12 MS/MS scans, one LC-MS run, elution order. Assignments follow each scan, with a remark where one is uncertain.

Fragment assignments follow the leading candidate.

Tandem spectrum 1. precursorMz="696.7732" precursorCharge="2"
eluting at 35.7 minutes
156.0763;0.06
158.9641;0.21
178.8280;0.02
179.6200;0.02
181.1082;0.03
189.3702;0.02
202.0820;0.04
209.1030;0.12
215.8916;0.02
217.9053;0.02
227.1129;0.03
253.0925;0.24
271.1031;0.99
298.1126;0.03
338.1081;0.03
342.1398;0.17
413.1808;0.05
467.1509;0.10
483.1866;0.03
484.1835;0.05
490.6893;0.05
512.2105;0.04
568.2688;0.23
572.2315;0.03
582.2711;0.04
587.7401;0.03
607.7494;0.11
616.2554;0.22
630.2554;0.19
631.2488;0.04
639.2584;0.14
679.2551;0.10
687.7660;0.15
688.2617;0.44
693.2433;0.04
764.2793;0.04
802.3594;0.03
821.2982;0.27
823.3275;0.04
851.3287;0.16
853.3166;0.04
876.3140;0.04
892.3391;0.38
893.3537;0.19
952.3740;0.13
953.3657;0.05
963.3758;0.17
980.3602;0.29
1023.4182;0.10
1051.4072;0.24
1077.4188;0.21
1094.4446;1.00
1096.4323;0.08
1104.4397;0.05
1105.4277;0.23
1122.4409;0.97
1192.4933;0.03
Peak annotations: 271.1031 y2 | 342.1398 y3 | 413.1808 y4 | 693.2433 y6 | 764.2793 y7 | 821.2982 y8 | 892.3391 y9 | 963.3758 y10 | 1077.4188 y11 | 202.0820 b3 | 851.3287 b10 | 980.3602 b11 | 1051.4072 b12 | 1122.4409 b13 | 630.2554 b14^2 | 253.0925 y2-H2O | 298.1126 b4-H2O | 1104.4397 b13-H2O | 823.3275 a10 | 952.3740 a11 | 1094.4446 a13 | 687.7660 p-H2O^2 | 688.2617 p-NH3^2 | 181.1082 internal-AH-CO | 209.1030 internal-AH
Peptide candidates:
* GGSNNAAGAEEAAHD plus a sodium ion in place of a proton (+21.982 Da), site not determined [90%]
Protein: Highly similar to B. subtilis Jag protein (jag, Q6MGL4) | Residues: 172-186 | Organism: Bdellovibrio bacteriovorus | Precursor neutral mass: 1391.532 Da

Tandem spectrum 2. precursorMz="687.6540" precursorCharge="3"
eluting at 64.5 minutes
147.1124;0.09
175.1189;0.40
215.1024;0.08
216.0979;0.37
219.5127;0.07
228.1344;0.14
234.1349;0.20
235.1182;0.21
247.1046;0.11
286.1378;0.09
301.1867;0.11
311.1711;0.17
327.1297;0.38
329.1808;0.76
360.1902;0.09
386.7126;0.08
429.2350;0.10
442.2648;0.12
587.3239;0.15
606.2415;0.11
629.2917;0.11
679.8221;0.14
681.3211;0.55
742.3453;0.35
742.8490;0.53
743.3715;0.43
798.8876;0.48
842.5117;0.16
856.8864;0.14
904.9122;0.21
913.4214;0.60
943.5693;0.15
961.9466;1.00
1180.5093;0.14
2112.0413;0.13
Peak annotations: 175.1189 y1 | 743.3715 y5 | 629.2917 y9^2 | 742.3453 y11^2 | 798.8876 y12^2 | 913.4214 y14^2 | 961.9466 y15^2 | 235.1182 b2 | 904.9122 y14-NH3^2 | 681.3211 p-H2O^3 | 327.1297 internal-PND | 742.8490 y11^2 iso1
Peptide candidates:
* HPNDIPENERDYYLER with an M+1 precursor [90%]
Modifications: none | Protein: succinate dehydrogenase (sdhA, A0A150WD54) | Residues: 306-321 | Organism: Bdellovibrio bacteriovorus | Precursor neutral mass: 2059.940 Da (M+1 peak)

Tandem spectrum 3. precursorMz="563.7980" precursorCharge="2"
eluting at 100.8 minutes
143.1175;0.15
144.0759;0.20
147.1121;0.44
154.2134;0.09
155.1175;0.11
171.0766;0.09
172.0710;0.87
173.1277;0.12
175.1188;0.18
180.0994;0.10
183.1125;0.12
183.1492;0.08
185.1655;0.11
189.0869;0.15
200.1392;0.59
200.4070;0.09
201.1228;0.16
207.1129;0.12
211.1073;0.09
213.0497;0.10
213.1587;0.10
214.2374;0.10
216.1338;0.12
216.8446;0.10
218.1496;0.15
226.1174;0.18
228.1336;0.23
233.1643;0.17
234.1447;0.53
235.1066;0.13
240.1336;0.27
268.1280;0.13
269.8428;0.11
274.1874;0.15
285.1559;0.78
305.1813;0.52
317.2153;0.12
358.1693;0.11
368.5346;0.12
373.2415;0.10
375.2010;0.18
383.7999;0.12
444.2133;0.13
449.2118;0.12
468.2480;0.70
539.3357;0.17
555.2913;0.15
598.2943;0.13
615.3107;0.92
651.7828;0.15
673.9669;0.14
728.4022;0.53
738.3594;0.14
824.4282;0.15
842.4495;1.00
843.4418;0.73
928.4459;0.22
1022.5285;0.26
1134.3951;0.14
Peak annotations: 147.1121 y1 | 234.1447 y2 | 305.1813 y3 | 468.2480 y4 | 615.3107 y5 | 728.4022 y6 | 842.4495 y7 | 172.0710 b2 | 285.1559 b3 | 216.1338 y2-H2O | 598.2943 y5-NH3 | 824.4282 y7-H2O | 268.1280 b3-NH3 | 144.0759 a2 | 555.2913 p-NH3^2 | 200.1392 internal-LN-CO | 207.1129 internal-YA-CO | 228.1336 internal-LN | 235.1066 internal-YA | 375.2010 internal-NLF
Peptide candidates:
* NGLNLFYASK [99%]
Modifications: none | Precursor neutral mass: 1125.581 Da

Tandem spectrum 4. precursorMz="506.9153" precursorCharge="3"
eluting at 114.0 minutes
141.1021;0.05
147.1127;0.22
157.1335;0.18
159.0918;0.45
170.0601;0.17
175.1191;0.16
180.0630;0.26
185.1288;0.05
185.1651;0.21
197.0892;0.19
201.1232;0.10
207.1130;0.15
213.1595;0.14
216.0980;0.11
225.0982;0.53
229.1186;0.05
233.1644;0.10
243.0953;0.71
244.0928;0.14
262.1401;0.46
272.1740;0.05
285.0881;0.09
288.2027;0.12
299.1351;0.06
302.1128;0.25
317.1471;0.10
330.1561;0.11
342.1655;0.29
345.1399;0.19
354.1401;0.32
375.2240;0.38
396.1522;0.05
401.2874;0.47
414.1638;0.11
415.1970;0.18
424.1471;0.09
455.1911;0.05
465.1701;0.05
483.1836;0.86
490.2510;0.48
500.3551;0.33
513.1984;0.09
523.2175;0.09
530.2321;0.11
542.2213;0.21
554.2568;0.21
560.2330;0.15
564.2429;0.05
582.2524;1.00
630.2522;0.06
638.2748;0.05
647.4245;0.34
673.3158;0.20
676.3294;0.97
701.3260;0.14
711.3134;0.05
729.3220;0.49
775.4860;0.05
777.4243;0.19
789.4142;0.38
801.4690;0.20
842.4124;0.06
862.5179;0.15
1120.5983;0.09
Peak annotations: 147.1127 y1 | 262.1401 y2 | 375.2240 y3 | 490.2510 y4 | 676.3294 y5 | 789.4142 y6 | 225.0982 b2 | 354.1401 b3 | 483.1836 b4 | 582.2524 b5 | 729.3220 b6 | 842.4124 b7 | 330.1561 y5-NH3^2 | 465.1701 b4-H2O | 564.2429 b5-H2O | 711.3134 b6-H2O | 455.1911 a4 | 554.2568 a5 | 701.3260 a6 | 201.1232 internal-EV-CO | 229.1186 internal-EV | 302.1128 internal-WD | 396.1522 internal-HEE | 415.1970 internal-LWD | 159.0918 immonium W
Peptide candidates:
* SHEEVFLWDLDK with an M+1 precursor [95%]
Modifications: none | Precursor neutral mass: 1517.724 Da (M+1 peak)

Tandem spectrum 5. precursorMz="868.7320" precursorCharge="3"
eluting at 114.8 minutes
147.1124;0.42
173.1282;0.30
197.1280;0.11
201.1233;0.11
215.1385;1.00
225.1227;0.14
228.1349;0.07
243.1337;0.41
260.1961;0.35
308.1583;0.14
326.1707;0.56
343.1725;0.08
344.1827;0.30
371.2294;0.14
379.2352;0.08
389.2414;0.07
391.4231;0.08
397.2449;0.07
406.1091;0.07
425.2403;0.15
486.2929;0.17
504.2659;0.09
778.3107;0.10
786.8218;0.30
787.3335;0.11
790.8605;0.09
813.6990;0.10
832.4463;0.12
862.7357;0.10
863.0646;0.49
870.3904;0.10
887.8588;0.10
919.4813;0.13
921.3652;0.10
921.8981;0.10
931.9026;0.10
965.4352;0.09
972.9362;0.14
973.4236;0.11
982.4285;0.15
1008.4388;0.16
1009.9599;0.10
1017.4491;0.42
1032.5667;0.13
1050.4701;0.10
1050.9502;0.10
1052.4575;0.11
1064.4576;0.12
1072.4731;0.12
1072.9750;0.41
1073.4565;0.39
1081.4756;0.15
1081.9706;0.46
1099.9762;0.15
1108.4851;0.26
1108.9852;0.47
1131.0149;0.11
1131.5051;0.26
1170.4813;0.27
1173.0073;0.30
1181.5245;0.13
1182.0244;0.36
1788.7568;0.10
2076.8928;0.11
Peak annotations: 147.1124 y1 | 260.1961 y2 | 389.2414 y3 | 504.2659 y4 | 832.4463 y7 | 919.4813 y8 | 1032.5667 y9 | 1017.4491 y19^2 | 1081.4756 y20^2 | 1131.0149 y21^2 | 1181.5245 y22^2 | 243.1337 b2 | 344.1827 b3 | 371.2294 y3-H2O | 308.1583 y5-NH3^2 | 972.9362 y18-H2O^2 | 973.4236 y18-NH3^2 | 1008.4388 y19-H2O^2 | 1072.4731 y20-H2O^2 | 1072.9750 y20-NH3^2 | 1173.0073 y22-NH3^2 | 225.1227 b2-H2O | 326.1707 b3-H2O | 425.2403 b4-H2O | 215.1385 a2 | 862.7357 p-H2O^3 | 863.0646 p-NH3^3 | 173.1282 internal-TV-CO | 201.1233 internal-TV | 228.1349 internal-VQ | 1182.0244 y22^2 iso1
Peptide candidates:
* ELTVQATTGTNSESDLSSIQDEIK and a calcium ion in place of two protons (+37.947 Da), position not fixed by the fragments [40%]
Precursor neutral mass: 2603.174 Da

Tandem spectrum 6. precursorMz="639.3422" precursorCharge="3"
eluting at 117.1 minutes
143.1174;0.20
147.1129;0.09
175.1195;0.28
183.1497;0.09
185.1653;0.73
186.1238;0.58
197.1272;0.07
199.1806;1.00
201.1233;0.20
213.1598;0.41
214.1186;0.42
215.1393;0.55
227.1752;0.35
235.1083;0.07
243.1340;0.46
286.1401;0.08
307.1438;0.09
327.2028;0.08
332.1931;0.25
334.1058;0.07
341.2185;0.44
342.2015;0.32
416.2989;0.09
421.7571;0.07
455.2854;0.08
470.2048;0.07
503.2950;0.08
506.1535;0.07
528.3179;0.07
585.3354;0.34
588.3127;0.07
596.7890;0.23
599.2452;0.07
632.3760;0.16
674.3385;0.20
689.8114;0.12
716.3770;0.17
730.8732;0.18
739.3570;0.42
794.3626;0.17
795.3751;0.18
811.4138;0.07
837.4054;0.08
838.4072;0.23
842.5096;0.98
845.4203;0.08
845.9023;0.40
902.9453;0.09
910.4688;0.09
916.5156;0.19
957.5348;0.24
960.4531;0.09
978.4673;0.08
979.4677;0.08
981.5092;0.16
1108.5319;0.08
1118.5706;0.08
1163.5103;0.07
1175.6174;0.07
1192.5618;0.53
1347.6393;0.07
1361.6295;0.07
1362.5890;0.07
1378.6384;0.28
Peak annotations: 175.1195 y1 | 416.2989 y3 | 632.3760 y5 | 842.5096 y7 | 421.7571 y7^2 | 957.5348 y8 | 1175.6174 y10 | 588.3127 y10^2 | 1347.6393 y12 | 674.3385 y12^2 | 730.8732 y13^2 | 213.1598 b2 | 342.2015 b3 | 455.2854 b4 | 185.1653 a2 | 286.1401 internal-IGD | 334.1058 internal-DAM[+15.9949]
Peptide candidates:
* VIEIIGDAM[+15.9949]DPLTDLKR with an M+1 precursor [90%]
Modifications: oxidation on M9 | Protein: Ribonuclease R (vacB, Q6MQN7) | Residues: 134-150 | Organism: Bdellovibrio bacteriovorus | Precursor neutral mass: 1915.005 Da (M+1 peak)

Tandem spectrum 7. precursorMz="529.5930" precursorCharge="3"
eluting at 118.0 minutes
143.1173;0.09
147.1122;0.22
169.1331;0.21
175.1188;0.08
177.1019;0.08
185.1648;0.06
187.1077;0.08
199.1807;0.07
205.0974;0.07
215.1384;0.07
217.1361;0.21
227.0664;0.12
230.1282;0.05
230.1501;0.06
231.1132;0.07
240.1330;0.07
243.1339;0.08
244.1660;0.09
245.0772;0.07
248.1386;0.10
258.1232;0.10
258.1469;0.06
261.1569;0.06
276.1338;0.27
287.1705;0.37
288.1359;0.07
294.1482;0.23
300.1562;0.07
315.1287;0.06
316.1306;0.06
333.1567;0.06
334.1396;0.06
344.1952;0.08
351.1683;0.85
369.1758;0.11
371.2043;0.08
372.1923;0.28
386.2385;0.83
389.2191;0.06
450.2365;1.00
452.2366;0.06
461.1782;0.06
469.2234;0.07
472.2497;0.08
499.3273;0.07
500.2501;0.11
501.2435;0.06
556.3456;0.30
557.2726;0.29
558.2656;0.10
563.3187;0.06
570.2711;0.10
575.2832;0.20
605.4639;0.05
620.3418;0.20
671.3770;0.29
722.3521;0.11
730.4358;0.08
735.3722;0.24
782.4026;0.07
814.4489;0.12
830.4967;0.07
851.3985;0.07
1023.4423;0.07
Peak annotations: 147.1122 y1 | 294.1482 y2 | 351.1683 y3 | 450.2365 y4 | 563.3187 y5 | 620.3418 y6 | 735.3722 y7 | 276.1338 b2 | 389.2191 b3 | 575.2832 b5 | 722.3521 b6 | 851.3985 b7 | 1023.4423 b9 | 230.1501 y2-CH4SO | 287.1705 y3-CH4SO | 333.1567 y3-H2O | 334.1396 y3-NH3 | 386.2385 y4-CH4SO | 499.3273 y5-CH4SO | 556.3456 y6-CH4SO | 671.3770 y7-CH4SO | 258.1232 b2-H2O | 371.2043 b3-H2O | 372.1923 b3-NH3 | 500.2501 b4-H2O | 557.2726 b5-H2O | 248.1386 a2 | 177.1019 internal-GF-CO | 205.0974 internal-GF | 215.1384 internal-IE-CO | 227.0664 internal-ED-H2O | 243.1339 internal-IE | 245.0772 internal-ED | 300.1562 internal-IEG
Peptide candidates:
* QFIEGFEDGIVGM[+15.9949]K with an M+1 precursor [99%]
Modifications: oxidation on M13 | Protein: Trigger factor (tig, Q6MH01) | Residues: 195-208 | Organism: Bdellovibrio bacteriovorus | Precursor neutral mass: 1585.757 Da (M+1 peak)

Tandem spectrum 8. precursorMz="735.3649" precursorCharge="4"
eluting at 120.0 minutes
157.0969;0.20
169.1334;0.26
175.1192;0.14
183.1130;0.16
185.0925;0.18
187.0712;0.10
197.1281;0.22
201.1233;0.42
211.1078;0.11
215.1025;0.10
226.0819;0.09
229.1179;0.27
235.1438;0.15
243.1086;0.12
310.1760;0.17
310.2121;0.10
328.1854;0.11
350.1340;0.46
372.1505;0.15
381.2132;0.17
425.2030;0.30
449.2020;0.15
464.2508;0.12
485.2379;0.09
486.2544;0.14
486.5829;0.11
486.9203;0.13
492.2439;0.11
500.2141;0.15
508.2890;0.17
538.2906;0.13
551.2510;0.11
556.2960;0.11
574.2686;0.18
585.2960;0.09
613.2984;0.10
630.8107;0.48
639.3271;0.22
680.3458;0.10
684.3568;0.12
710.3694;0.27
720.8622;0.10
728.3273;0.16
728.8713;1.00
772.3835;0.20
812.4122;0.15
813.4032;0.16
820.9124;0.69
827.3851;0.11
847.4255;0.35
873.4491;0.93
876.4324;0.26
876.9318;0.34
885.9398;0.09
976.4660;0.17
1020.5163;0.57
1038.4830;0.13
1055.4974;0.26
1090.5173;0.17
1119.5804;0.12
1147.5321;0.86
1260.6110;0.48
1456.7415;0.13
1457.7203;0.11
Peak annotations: 175.1192 y1 | 508.2890 y4 | 639.3271 y5 | 710.3694 y6 | 847.4255 y7 | 976.4660 y8 | 1090.5173 y9 | 1147.5321 y10 | 574.2686 y10^2 | 1260.6110 y11 | 630.8107 y11^2 | 680.3458 y12^2 | 1456.7415 y13 | 728.8713 y13^2 | 486.2544 y13^3 | 772.3835 y14^2 | 820.9124 y15^2 | 229.1179 b2 | 328.1854 b3 | 556.2960 b5 | 684.3568 b6 | 813.4032 b7 | 1055.4974 b9 | 812.4122 y15-NH3^2 | 876.4324 y16-H2O^2 | 876.9318 y16-NH3^2 | 211.1078 b2-H2O | 310.1760 b3-H2O | 425.2030 b4-H2O | 538.2906 b5-H2O | 1038.4830 b9-NH3 | 201.1233 a2 | 157.0969 internal-PS-CO | 169.1334 internal-PV-CO | 185.0925 internal-PS | 197.1281 internal-PV | 215.1025 internal-VD | 243.1086 internal-NQ | 310.2121 internal-PVL | 372.1505 internal-QEN | 381.2132 internal-PSPV | 485.2379 internal-LQEN
Peptide candidates:
* EVVDLQENQIEPSPVLGNEHAMSFVR with an M+1 precursor [95%]
Modifications: none | Protein: Response regulator (B9G79_02140, A0A1Z3N4Y8) | Residues: 101-126 | Organism: Bdellovibrio bacteriovorus | Precursor neutral mass: 2937.430 Da (M+1 peak)

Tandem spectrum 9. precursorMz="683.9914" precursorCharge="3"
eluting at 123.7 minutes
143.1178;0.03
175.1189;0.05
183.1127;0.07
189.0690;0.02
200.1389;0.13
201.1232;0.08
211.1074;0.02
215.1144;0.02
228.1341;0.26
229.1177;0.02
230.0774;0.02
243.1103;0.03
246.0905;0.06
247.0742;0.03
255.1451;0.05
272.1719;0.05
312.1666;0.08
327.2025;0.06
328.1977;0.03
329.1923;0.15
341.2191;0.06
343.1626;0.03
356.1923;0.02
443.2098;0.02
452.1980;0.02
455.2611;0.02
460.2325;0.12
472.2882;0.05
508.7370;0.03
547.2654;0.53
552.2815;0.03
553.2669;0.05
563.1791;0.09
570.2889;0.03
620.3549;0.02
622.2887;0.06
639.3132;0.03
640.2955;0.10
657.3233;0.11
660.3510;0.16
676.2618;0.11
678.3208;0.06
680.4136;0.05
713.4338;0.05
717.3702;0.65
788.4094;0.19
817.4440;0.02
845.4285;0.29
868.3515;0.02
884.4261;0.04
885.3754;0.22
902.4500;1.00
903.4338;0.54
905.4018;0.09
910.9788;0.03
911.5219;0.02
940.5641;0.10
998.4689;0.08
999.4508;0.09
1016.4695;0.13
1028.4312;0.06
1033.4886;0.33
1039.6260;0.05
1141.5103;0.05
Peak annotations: 175.1189 y1 | 272.1719 y2 | 329.1923 y3 | 460.2325 y4 | 547.2654 y5 | 660.3510 y6 | 717.3702 y7 | 788.4094 y8 | 845.4285 y9 | 902.4500 y10 | 1033.4886 y11 | 228.1341 b2 | 341.2191 b3 | 455.2611 b4 | 570.2889 b5 | 657.3233 b6 | 1016.4695 b9 | 255.1451 y2-NH3 | 312.1666 y3-NH3 | 443.2098 y4-NH3 | 508.7370 y11-NH3^2 | 211.1074 b2-NH3 | 552.2815 b5-H2O | 553.2669 b5-NH3 | 639.3132 b6-H2O | 640.2955 b6-NH3 | 885.3754 b8-H2O | 998.4689 b9-H2O | 999.4508 b9-NH3 | 200.1389 a2 | 183.1127 internal-IS-H2O | 189.0690 internal-MG | 201.1232 internal-IS | 229.1177 internal-DI | 230.0774 internal-ND | 243.1103 internal-GGAG | 246.0905 internal-MGG | 247.0742 internal-MD | 327.2025 internal-VIN | 343.1626 internal-IND
Peptide candidates:
* QVINDSMDIMGGAGISMGPR with an M+1 precursor [99%]
Modifications: none | Protein: Acyl-coenzyme A dehydrogenase (Bd2174, Q6ML47) | Residues: 470-489 | Organism: Bdellovibrio bacteriovorus | Precursor neutral mass: 2048.952 Da (M+1 peak)

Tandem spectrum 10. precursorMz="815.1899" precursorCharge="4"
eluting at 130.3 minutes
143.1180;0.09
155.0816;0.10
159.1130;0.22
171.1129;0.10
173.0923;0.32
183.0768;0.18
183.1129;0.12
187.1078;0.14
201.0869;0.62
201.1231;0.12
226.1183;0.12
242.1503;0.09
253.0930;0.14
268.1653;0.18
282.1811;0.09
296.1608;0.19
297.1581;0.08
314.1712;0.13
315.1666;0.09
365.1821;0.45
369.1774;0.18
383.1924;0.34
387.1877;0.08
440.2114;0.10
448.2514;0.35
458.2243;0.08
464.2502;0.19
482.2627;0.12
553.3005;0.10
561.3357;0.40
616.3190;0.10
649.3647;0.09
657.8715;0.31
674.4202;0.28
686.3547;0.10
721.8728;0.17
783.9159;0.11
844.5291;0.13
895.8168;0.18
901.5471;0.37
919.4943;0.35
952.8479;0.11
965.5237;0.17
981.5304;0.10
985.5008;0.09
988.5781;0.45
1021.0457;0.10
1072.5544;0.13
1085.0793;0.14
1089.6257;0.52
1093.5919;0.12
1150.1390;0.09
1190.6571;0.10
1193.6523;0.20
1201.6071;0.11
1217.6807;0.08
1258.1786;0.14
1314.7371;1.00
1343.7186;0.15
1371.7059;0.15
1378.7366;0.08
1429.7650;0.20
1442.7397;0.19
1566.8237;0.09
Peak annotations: 448.2514 y4 | 561.3357 y5 | 674.4202 y6 | 844.5291 y8 | 901.5471 y9 | 988.5781 y10 | 1089.6257 y11 | 1217.6807 y12 | 1314.7371 y13 | 657.8715 y13^2 | 1429.7650 y14 | 1566.8237 y15 | 783.9159 y15^2 | 965.5237 y18^2 | 1093.5919 y20^2 | 1150.1390 y21^2 | 1193.6523 y22^2 | 1258.1786 y23^2 | 895.8168 y25^3 | 1378.7366 y26^2 | 919.4943 y26^3 | 981.5304 y28^3 | 201.0869 b2 | 314.1712 b3 | 649.3647 y13-NH3^2 | 1021.0457 y19-NH3^2 | 1085.0793 y20-NH3^2 | 183.0768 b2-H2O | 296.1608 b3-H2O | 383.1924 b4-H2O | 482.2627 b5-H2O | 553.3005 b6-H2O | 173.0923 a2 | 143.1180 internal-VA-CO | 159.1130 internal-SV-CO | 171.1129 internal-VA | 183.1129 internal-IS-H2O | 187.1078 internal-SV | 201.1231 internal-IS | 226.1183 internal-PQ | 242.1503 internal-LQ | 253.0930 internal-HD | 315.1666 internal-SVAG | 387.1877 internal-GLES | 458.2243 internal-ESLQ
Peptide candidates:
* EAISVAGLESLQQHLLHDPQTSGGLLLSVSR with an M+2 precursor [99%]
Modifications: none | Protein: Selenide, water dikinase (selD, Q6MK42) | Residues: 285-315 | Organism: Bdellovibrio bacteriovorus | Precursor neutral mass: 3256.730 Da (M+2 peak)

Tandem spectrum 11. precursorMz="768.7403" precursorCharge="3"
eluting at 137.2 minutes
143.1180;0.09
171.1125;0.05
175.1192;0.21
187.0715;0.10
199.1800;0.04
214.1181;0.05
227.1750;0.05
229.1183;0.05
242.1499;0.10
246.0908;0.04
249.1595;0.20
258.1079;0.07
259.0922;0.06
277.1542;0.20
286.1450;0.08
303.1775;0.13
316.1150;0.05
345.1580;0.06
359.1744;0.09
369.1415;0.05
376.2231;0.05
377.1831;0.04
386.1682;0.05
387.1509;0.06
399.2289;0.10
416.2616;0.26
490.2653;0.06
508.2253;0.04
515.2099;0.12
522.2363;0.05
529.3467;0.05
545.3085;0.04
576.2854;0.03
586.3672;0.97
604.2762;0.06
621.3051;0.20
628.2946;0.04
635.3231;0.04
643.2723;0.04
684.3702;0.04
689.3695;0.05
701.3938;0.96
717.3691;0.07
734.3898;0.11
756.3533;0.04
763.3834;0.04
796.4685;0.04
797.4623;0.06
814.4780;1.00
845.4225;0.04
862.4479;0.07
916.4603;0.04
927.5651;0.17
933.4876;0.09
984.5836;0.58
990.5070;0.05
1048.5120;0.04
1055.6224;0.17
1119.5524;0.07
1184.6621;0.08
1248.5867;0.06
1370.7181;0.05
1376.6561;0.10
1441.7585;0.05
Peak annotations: 175.1192 y1 | 303.1775 y2 | 416.2616 y3 | 529.3467 y4 | 586.3672 y5 | 701.3938 y6 | 814.4780 y7 | 927.5651 y8 | 984.5836 y9 | 1055.6224 y10 | 1184.6621 y11 | 1370.7181 y13 | 1441.7585 y14 | 277.1542 b2 | 376.2231 b3 | 490.2653 b4 | 621.3051 b5 | 734.3898 b6 | 862.4479 b7 | 933.4876 b8 | 990.5070 b9 | 1119.5524 b10 | 1248.5867 b11 | 1376.6561 b13 | 684.3702 y6-NH3 | 796.4685 y7-H2O | 604.2762 b5-NH3 | 717.3691 b6-NH3 | 845.4225 b7-NH3 | 916.4603 b8-NH3 | 249.1595 a2 | 143.1180 internal-GI-CO | 171.1125 internal-GI | 187.0715 internal-GE | 199.1800 internal-IL-CO | 214.1181 internal-VN | 227.1750 internal-IL | 229.1183 internal-LD | 242.1499 internal-IQ | 246.0908 internal-NM | 258.1079 internal-AGE | 259.0922 internal-EE | 316.1150 internal-GEE | 345.1580 internal-VNM | 359.1744 internal-NMI | 377.1831 internal-YVN | 386.1682 internal-QAGE | 387.1509 internal-AGEE | 508.2253 internal-YVNM
Peptide candidates:
* LYVNMIQAGEEAGILDGILQR with an M+1 precursor [99%]
Modifications: none | Precursor neutral mass: 2303.199 Da (M+1 peak)

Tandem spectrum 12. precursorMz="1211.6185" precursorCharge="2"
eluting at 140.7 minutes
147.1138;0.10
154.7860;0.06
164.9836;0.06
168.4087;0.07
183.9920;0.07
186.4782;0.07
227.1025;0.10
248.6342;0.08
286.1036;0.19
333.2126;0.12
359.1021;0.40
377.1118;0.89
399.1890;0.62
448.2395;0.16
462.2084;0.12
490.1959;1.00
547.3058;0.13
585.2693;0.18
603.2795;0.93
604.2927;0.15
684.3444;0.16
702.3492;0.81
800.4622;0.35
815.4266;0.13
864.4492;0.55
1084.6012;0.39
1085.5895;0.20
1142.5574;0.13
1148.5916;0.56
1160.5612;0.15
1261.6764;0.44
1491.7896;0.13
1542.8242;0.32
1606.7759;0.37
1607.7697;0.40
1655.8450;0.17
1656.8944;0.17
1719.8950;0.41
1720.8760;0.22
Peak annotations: 147.1138 y1 | 333.2126 y3 | 448.2395 y4 | 547.3058 y5 | 864.4492 y8 | 1148.5916 y11 | 1261.6764 y12 | 1491.7896 y14 | 1606.7759 y15 | 1719.8950 y16 | 377.1118 b3 | 490.1959 b4 | 603.2795 b5 | 702.3492 b6 | 815.4266 b7 | 1160.5612 b10 | 1084.6012 y11-CH4SO | 359.1021 b3-H2O | 585.2693 b5-H2O | 684.3444 b6-H2O | 1142.5574 b10-H2O | 1607.7697 y15 iso1
Peptide candidates:
* DTC[+57.0215]IIVIDTEIGQVGM[+15.9949]IVDSVK with an M+1 precursor [99%]
Modifications: carbamidomethylation on C3 and oxidation on M16 | Precursor neutral mass: 2421.222 Da (M+1 peak)

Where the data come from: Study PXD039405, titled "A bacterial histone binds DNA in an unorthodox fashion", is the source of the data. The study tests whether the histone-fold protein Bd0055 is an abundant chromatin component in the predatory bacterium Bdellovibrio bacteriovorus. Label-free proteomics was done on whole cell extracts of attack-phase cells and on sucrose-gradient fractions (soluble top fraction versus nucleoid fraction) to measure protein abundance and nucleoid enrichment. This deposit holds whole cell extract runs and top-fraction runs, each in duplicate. Recorded for this sample: organism: Bdellovibrio bacteriovorus; material: cells; extract: whole cell extract; method: Q Exactive, HCD, 120 min gradient. Peptides were generated by digestion with trypsin. Fragmentation used: HCD.